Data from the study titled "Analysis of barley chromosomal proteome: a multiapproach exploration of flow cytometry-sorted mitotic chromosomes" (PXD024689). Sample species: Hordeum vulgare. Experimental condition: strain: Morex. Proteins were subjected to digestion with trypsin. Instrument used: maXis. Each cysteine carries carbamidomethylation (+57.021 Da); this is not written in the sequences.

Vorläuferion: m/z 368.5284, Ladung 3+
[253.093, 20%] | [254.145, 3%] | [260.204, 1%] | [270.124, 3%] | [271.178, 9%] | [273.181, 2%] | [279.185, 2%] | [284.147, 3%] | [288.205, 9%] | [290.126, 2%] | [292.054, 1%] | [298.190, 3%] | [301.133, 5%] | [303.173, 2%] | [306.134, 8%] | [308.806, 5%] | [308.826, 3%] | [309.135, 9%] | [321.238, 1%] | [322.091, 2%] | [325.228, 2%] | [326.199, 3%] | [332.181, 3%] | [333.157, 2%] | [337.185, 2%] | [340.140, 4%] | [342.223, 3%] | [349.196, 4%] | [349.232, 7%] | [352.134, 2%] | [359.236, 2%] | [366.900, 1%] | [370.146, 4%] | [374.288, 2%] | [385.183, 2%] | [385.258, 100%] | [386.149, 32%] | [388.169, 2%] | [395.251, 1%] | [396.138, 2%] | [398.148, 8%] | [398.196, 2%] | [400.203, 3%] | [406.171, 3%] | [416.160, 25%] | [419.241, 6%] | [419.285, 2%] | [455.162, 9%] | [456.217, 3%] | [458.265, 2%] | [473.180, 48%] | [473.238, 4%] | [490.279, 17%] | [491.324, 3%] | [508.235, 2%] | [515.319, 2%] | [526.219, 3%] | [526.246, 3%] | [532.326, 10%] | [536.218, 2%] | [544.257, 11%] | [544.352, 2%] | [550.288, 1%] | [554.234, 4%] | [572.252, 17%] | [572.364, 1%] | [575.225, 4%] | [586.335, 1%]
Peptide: DHYGVFPLR
Probability: 0.99
Alternative assignments: none found
Modified residues: none | Matched intensity: 57% | Source protein: DNA topoisomerase 2 (LOC123401725, A0A8I6YCV4) | Species: Hordeum vulgare | Precursor neutral mass: 1102.563 Da | Order taken from the database: D1-H2, L8-R9
Peak assignments: 253.093: b2+, 271.178: y2-NH3+, 288.205: y2+, 301.133: HY internal, 385.258: y3+, 398.148: b3-H2O+, 416.160: b3+, 473.180: b4+, 532.326: y4+, 544.257: a5+, 554.234: b5-H2O+, 572.252: b5+